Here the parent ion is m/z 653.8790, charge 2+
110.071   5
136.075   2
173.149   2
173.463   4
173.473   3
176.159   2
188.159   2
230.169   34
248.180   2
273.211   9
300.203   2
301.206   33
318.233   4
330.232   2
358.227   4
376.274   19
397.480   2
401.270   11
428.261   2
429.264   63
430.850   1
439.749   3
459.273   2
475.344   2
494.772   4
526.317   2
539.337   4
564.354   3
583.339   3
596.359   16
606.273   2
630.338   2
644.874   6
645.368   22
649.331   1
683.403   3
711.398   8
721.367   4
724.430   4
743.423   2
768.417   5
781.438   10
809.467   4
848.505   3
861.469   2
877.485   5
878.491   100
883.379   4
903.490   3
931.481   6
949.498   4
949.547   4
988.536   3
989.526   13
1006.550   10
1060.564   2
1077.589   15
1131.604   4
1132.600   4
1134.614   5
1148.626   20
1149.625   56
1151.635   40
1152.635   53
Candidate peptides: {"[+229.1629]-AQPGQGYK[+229.1629]": "very strong"}
Modifications: a TMT 6/10/11-plex tag on the N-terminus and a TMT 6/10/11-plex tag on K8; Precursor error: -0.9 ppm; Bonds covered: 7 of 7; From protein: RNA binding protein (CTHT_0023360, G0S4S5); Position in protein: 930-937; Taxon: Chaetomium thermophilum; Observed mass: 1305.743 Da; Residues whose order the peaks leave open: none
Assignments: imm. Y at 136.075 | cleaved tag at 230.169 | a1 at 273.211 | b1 at 301.206 | y1 at 376.274 | a2 at 401.270 | b2 at 429.264 | y6^2+ at 439.749 | b3 at 526.317 | y2 at 539.337 | b4 at 583.339 | y3 at 596.359 | precursor-H2O^2+ at 644.874 | precursor-NH3^2+ at 645.368 | a5 at 683.403 | b5 at 711.398 | b6 at 768.417 | y5 at 781.438 | y6-NH3 at 861.469 | y6 at 878.491 | a7 at 903.490 | b7 at 931.481 | y7-NH3 at 989.526 | y7 at 1006.550
Likely also present: [+229.1629]-QTGNLSTK[+229.1629], 2+, precursor 653.89. Ions: b2 at 459.273 | y3 at 564.354 | b4 at 630.338 | b5 at 743.423 | y6 at 848.505 | y7 at 949.547

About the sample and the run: Sample origin: Thermochaetoides thermophila. Sample conditions: strain: CGMCC 3.17990; material: mycelium; medium: CCM medium; time: 3 days growth; temperature: 30, 50 and 55 °C mixed in one TMT set; fraction: 11. Protease: trypsin. Instrument and fragmentation method: Q Exactive Plus, HCD.